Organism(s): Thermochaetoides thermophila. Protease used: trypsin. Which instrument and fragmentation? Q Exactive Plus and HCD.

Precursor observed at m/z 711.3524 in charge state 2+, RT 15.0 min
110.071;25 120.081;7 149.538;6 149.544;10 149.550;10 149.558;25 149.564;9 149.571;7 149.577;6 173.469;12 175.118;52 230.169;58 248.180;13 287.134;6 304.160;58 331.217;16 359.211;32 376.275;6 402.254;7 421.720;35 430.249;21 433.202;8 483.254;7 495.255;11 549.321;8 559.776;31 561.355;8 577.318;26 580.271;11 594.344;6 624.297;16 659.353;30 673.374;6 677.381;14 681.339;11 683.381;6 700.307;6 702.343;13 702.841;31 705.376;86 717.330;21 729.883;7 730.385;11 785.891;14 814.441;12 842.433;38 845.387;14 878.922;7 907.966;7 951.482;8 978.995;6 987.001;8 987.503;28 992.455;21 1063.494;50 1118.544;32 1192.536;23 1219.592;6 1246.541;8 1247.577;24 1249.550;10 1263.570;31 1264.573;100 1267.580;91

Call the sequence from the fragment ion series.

A neutral mass of 1420.690 Da follows from the precursor at m/z 711.3524 with charge 2+.

y ions, from the C-terminus, starting at water plus a proton (19.018):
y1 175.118: +156.100 = R
y2 304.160: +129.042 = E
y3 433.202: +129.042 = E
y4 580.271: +147.069 = F
y5 717.330: +137.059 = H
y6 845.387: +128.057 = Q
y7 992.455: +147.068 = F
y8 1063.494: +71.039 = A
MH+ minus the last y ion: 358.20 = E with the terminal +229.16

b ladder (N-terminus first), start = proton (1.007):
b1 359.211: +358.204 = E with the terminal +229.16
b2 430.249: +71.038 = A
b3 577.318: +147.069 = F
b4 705.376: +128.058 = Q
b5 842.433: +137.057 = H
b7 1118.544: +276.111 = a gap (could be E + F, in either order)
b8 1247.577: +129.033 = E
Step from the last b ion to MH+ less water: 156.11 = R

The peptide that matches is (tmt)-EAFQHFEER, with a calculated mass of 1420.694 Da.

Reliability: 0.99
Ion assignments: 110.071 -> imm. H, 120.081 -> imm. F, 175.118 -> y1, 230.169 -> whole tag, 287.134 -> y2-17, 304.160 -> y2, 331.217 -> a1, 359.211 -> b1, 402.254 -> a2, 421.720 -> b5^2, 430.249 -> b2, 433.202 -> y3, 495.255 -> b6^2, 549.321 -> a3, 559.776 -> b7^2, 577.318 -> b3, 580.271 -> y4, 624.297 -> b8^2, 677.381 -> a4, 700.307 -> y5-17, 702.343 -> precursor-18^2, 702.841 -> precursor-17^2, 705.376 -> b4, 717.330 -> y5, 814.441 -> a5, 842.433 -> b5, 845.387 -> y6, 992.455 -> y7, 1063.494 -> y8, 1118.544 -> b7, 1219.592 -> a8, 1247.577 -> b8